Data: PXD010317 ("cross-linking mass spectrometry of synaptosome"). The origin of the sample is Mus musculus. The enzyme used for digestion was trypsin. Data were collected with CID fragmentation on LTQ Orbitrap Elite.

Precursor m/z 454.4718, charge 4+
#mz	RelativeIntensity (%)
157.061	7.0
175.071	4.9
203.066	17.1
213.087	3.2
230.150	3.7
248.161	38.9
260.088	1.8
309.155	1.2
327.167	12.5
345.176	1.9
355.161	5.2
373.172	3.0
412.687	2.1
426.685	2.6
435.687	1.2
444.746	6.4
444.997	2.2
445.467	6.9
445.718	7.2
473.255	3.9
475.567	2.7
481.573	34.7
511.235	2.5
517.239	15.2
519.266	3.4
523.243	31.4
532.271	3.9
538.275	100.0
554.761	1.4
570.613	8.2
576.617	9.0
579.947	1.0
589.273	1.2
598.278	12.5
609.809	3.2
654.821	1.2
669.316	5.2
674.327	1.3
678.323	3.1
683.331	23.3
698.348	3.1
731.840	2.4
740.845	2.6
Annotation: 248.161 y2 +TK; 473.255 y8++; 609.809 y10++ +SW; 481.573 y12+++ +SH; 519.266 y13+++ +L; 538.275 y14+++ +G; 576.617 y15+++ +N[Deamidated]; 203.066 b2 +SN[Deamidated]; 260.088 b3 +G; 373.172 b4 +L; 435.687 b8++; 678.323 b12++; 523.243 b14+++ +PD; 230.150 y2-H2O; 345.176 y3-H2O; 355.161 b4-H2O; 426.685 b8-H2O++; 669.316 b12-H2O++; 175.071 a2; 213.087 internal PD
Candidate peptides: {"SN[Deamidated]GLSHSWSERIPDTK": "95%"}
Share of listed intensity explained: 68%
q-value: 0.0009
Taxon: Mus musculus
Observed mass: 1813.858 Da